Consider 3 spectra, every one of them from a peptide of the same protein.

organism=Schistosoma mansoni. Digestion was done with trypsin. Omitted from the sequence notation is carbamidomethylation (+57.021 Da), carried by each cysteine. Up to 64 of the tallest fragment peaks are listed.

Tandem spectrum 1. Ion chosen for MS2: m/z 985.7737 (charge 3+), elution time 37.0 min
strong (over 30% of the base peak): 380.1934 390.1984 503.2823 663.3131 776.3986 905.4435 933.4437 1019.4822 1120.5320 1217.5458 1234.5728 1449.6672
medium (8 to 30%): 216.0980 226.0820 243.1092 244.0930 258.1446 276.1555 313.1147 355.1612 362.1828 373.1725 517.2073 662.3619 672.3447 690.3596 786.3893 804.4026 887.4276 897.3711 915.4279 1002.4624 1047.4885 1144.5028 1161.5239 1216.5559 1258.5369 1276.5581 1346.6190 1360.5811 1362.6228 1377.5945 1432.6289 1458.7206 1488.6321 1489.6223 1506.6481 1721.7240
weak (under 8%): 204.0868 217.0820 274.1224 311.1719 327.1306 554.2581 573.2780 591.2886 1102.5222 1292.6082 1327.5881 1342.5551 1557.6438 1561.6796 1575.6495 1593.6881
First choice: EIHPNVNENNDTESQNTNELCINEK
How sure: 99%
Lower-ranked matches: none in contention
Assigned peaks: [(276.1555, "y2"), (390.1984, "y3"), (503.2823, "y4"), (663.3131, "y5"), (776.3986, "y6"), (905.4435, "y7"), (1019.4822, "y8"), (1120.5320, "y9"), (1234.5728, "y10"), (1362.6228, "y11"), (1449.6672, "y12"), (380.1934, "b3"), (591.2886, "b5"), (690.3596, "b6"), (804.4026, "b7"), (933.4437, "b8"), (1047.4885, "b9"), (1161.5239, "b10"), (1276.5581, "b11"), (1377.5945, "b12"), (1506.6481, "b13"), (1593.6881, "b14"), (1721.7240, "b15"), (258.1446, "y2-H2O"), (373.1725, "y3-NH3"), (887.4276, "y7-H2O"), (1002.4624, "y8-NH3"), (1102.5222, "y9-H2O"), (1216.5559, "y10-H2O"), (1217.5458, "y10-NH3"), (1432.6289, "y12-NH3"), (1561.6796, "y13-NH3"), (362.1828, "b3-H2O"), (573.2780, "b5-H2O"), (672.3447, "b6-H2O"), (786.3893, "b7-H2O"), (915.4279, "b8-H2O"), (1144.5028, "b10-NH3"), (1258.5369, "b11-H2O"), (1360.5811, "b12-NH3"), (1488.6321, "b13-H2O"), (1489.6223, "b13-NH3"), (662.3619, "a6"), (216.0980, "internal SQ"), (217.0820, "internal DT"), (226.0820, "internal NE-H2O"), (243.1092, "internal QN"), (244.0930, "internal NE"), (274.1224, "internal LC"), (311.1719, "internal PNV"), (517.2073, "internal NELC"), (554.2581, "internal PNVNE")]

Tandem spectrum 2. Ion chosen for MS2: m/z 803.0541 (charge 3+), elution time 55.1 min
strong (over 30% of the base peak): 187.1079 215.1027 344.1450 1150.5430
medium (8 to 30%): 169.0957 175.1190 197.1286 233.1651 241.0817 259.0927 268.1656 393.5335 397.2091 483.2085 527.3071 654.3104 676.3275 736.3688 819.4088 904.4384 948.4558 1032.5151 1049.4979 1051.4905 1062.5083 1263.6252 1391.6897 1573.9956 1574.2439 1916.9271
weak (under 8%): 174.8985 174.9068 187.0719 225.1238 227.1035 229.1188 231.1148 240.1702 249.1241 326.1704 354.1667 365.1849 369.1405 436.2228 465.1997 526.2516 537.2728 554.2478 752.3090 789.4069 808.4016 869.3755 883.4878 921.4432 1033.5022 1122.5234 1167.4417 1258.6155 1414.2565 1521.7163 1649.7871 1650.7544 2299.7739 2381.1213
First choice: DVEFPAVEEQITTEYESHRK
How sure: 99%
Lower-ranked matches: none in contention
Assigned peaks: [(527.3071, "y4"), (819.4088, "y6"), (948.4558, "y7"), (1049.4979, "y8"), (1150.5430, "y9"), (1263.6252, "y10"), (1391.6897, "y11"), (1649.7871, "y13"), (1916.9271, "y16"), (1032.5151, "y17^2"), (215.1027, "b2"), (344.1450, "b3"), (1122.5234, "b19-NH3^2"), (187.1079, "a2"), (169.0957, "internal PA"), (229.1188, "internal VE"), (241.0817, "internal EE-H2O"), (259.0927, "internal EE"), (268.1656, "internal PAV"), (397.2091, "internal PAVE"), (526.2516, "internal PAVEE"), (654.3104, "internal PAVEEQ")]

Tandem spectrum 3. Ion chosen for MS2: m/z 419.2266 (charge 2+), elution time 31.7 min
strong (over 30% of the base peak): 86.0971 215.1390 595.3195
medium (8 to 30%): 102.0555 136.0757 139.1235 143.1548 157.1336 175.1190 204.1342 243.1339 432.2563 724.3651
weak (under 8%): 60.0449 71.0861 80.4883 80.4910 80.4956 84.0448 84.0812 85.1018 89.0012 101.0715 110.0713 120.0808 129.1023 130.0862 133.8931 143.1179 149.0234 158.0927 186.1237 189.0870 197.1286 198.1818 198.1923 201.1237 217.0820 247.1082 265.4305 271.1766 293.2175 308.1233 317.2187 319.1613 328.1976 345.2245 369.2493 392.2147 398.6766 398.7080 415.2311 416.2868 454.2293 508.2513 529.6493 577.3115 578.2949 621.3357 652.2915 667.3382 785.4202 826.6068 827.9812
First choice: LEYSGIR
How sure: 99%
Lower-ranked matches: none in contention
Assigned peaks: [(175.1190, "y1"), (345.2245, "y3"), (432.2563, "y4"), (595.3195, "y5"), (724.3651, "y6"), (243.1339, "b2"), (158.0927, "y1-NH3"), (271.1766, "y2-NH3"), (328.1976, "y3-NH3"), (415.2311, "y4-NH3"), (577.3115, "y5-H2O"), (578.2949, "y5-NH3"), (215.1390, "a2"), (308.1233, "internal YSG"), (60.0449, "Imm-S"), (84.0448, "Imm-E-H2O"), (86.0971, "Imm-L/I"), (102.0555, "Imm-E"), (136.0757, "Imm-Y")]

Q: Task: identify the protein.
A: Putative rhoptry associated membrane antigen (A0A3Q0KHA7).

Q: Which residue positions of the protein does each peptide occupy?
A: EIHPNVNENNDTESQNTNELCINEK (96-120), LEYSGIR (217-223), DVEFPAVEEQITTEYESHRK (406-425).

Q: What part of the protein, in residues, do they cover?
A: Coverage by residue: 52 of 901 (6%).